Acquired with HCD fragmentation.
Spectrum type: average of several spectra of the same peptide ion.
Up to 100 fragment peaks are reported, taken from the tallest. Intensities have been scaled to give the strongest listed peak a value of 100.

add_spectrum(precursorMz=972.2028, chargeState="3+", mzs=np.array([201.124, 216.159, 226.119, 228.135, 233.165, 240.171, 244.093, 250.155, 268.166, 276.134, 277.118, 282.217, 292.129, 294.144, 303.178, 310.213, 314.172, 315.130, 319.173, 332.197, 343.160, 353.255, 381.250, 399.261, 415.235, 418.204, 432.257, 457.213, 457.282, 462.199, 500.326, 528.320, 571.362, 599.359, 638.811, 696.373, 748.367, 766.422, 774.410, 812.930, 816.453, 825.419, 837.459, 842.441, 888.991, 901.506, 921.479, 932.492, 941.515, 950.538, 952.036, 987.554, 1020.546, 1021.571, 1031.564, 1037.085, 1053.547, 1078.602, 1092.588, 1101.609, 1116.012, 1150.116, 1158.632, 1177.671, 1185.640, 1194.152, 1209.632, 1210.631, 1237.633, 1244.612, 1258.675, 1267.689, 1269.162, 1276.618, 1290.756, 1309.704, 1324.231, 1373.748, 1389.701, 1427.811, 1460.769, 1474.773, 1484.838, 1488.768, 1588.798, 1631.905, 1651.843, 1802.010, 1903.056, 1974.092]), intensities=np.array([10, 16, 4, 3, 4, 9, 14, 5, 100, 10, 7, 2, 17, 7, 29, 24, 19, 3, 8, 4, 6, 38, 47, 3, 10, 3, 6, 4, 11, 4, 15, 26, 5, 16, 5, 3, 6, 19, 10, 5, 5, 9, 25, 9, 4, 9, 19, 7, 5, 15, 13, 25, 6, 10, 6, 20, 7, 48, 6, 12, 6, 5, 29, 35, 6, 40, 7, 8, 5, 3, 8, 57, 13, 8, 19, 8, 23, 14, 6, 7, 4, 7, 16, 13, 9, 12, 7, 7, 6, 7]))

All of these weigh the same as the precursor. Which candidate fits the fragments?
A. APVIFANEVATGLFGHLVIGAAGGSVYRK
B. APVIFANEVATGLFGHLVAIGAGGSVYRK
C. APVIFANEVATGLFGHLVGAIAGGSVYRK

C.

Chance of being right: 0.99
Ions assigned:
mz,ion
228.135,internal VGA
240.171,a3
244.093,internal NE
250.155,b3-H2O
268.166,b3
310.213,internal PVI
315.130,internal ANE
332.197,internal IFA
343.160,internal NEV
353.255,a4
381.250,b4
457.282,internal PVIF
462.199,internal FANE
500.326,a5
528.320,b5
571.362,a6
599.359,b6
696.373,b7-NH3
766.422,y7
812.930,b16++
816.453,y16++
825.419,b8-NH3
837.459,y8
842.441,b8
901.506,y18++
941.515,b9
950.538,y9
952.036,y19++
987.554,y20++
1021.571,y10
1037.085,y21++
1078.602,y11
1101.609,y22++
1150.116,y23-NH3++
1158.632,y23++
1177.671,y12
1185.640,y24-NH3++
1194.152,y24++
1258.675,y25-H2O++
1267.689,y25++
1290.756,y13
1324.231,y26++
1373.748,y27++
1427.811,y14
1484.838,y15
1631.905,y16
1802.010,y18
1903.056,y19
1974.092,y20